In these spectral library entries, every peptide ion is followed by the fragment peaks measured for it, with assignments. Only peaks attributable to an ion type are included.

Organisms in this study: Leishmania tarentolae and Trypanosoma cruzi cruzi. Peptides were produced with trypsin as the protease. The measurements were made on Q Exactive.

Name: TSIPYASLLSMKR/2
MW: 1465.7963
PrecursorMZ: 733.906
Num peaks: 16
136.076 116 imm Y
171.077 90 b2-H2O
175.119 95 y1
189.087 209 b2
233.128 272 internal-PY-CO
261.122 150 internal-PY
284.160 159 b3-H2O
332.159 111 internal-PYA
521.286 86 y4
583.324 679 y10^2
634.367 133 y5
747.457 84 y6
834.479 230 y7
905.527 336 y8
1068.578 179 y9
1165.640 999 y10
Est. probability: 0.99

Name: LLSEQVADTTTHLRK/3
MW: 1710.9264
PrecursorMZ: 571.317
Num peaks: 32
129.103 28 y1-H2O
130.087 23 y1-NH3
171.113 16 internal-VA
173.129 18 internal-LS-CO
183.113 39 internal-LS-H2O
189.087 136 internal-SE-CO
199.072 26 internal-SE-H2O
199.181 999 a2
200.139 77 y3-NH3^2
201.124 24 internal-LS
217.082 192 internal-SE
227.176 287 b2
228.134 43 internal-QV
240.099 35 internal-EQ-H2O
258.110 77 internal-EQ
296.197 16 b3-H2O
303.215 57 y2
314.208 36 b3
327.130 52 internal-SEQ-H2O
330.164 15 internal-LSE
345.141 299 internal-SEQ
416.298 58 y3
444.208 95 internal-SEQV
553.358 102 y4
654.408 78 y5
755.453 70 y6
856.502 152 y7
953.509 16 y8-H2O
971.528 142 y8
1042.565 324 y9
1141.645 85 y10
1269.700 27 y11
Est. probability: 0.99

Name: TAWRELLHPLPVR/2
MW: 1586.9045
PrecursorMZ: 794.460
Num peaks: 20
110.071 115 imm H
175.119 607 y1
354.212 327 y3-NH3
371.239 153 y3
504.275 134 b8^2
515.271 145 b4
564.347 133 y5-NH3
581.378 430 y5
609.343 206 b10^2
644.306 110 b5
699.900 141 y11-NH3^2
707.400 112 b12^2
718.435 177 y6
785.448 213 p-H2O^2
785.945 999 p-NH3^2
944.596 122 y8
1007.537 272 b8
1073.631 274 y9
1217.674 307 b10
1413.792 292 b12
Est. probability: 0.99

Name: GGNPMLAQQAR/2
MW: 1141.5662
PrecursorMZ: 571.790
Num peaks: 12
87.056 373 a2
175.119 163 y1
229.098 327 b3
246.154 112 y2
342.187 75 internal-PML
374.214 135 y3
440.159 114 b5-NH3
457.748 537 y8^2
502.274 145 y4
686.397 999 y6
817.433 425 y7
914.490 471 y8
Est. probability: 0.99